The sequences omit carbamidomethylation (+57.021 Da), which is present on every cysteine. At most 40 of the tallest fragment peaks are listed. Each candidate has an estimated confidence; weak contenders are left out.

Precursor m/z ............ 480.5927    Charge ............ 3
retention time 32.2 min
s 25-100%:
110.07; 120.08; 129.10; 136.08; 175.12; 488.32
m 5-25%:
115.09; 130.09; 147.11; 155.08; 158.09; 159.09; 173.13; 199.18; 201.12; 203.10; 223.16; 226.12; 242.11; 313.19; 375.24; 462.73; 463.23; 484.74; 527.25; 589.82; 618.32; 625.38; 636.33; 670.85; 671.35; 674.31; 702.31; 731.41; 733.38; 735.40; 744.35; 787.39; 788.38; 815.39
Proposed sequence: VEDRDSLHISLR
Estimated confidence: 99%
Could also be: nothing close
PTMs: none | Formula: C60H102N20O21 | Theoretical neutral mass: 1438.7528 Da | Mass error: +2.4 ppm | Cleavages seen: 6 of 11 | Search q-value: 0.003 | Species: Homo sapiens
Labelled peaks: 110.07 is H immonium | 158.09 is y1-17 | 175.12 is y1 | 201.12 is a2 | 242.11 is b4-17^2 | 313.19 is y5^2 | 375.24 is y3 | 488.32 is y4 | 625.38 is y5 | 670.85 is y11^2 | 671.35 is y11^2 isotope | 674.31 is a6 | 702.31 is b6 | 787.39 is a7 | 815.39 is b7

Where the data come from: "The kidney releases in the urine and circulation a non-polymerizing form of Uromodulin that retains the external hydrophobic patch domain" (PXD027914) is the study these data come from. The sample was prepared from Homo sapiens. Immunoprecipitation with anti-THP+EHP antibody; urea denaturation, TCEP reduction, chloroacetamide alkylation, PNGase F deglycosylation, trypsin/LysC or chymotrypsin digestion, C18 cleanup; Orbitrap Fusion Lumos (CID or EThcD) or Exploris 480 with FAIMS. Sample details: material: urine; method: Orbitrap Exploris 480, FAIMS 3 compensation voltages, 180 min gradient. The enzyme used for digestion was trypsin. Fragmentation was done with HCD.